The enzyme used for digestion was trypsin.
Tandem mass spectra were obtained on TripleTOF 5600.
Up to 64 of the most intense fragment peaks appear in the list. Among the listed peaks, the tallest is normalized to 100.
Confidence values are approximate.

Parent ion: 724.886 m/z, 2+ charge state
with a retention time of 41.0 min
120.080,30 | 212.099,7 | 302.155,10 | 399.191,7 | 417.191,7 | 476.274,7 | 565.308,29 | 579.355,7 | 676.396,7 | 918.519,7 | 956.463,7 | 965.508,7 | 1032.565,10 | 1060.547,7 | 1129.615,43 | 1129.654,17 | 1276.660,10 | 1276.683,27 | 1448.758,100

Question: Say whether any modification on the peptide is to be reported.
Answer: No, none to report.

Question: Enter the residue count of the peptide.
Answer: 13 residues in total.

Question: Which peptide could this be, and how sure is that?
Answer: ATFPNELSLSELK
ID confidence: 0.99

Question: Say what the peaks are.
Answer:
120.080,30 imm(F) | 212.099,7 unassigned | 302.155,10 b3-H2O+ | 399.191,7 unassigned | 417.191,7 unassigned | 476.274,7 y4+ | 565.308,29 y10++ | 579.355,7 unassigned | 676.396,7 y6+ | 918.519,7 y8+ | 956.463,7 unassigned | 965.508,7 unassigned | 1032.565,10 y9+ | 1060.547,7 b10+ | 1129.615,43 y10+ | 1129.654,17 unassigned | 1276.660,10 unassigned | 1276.683,27 y11+ | 1448.758,100 unassigned

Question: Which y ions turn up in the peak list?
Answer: y4, y6, y8, y9, y10 and y11.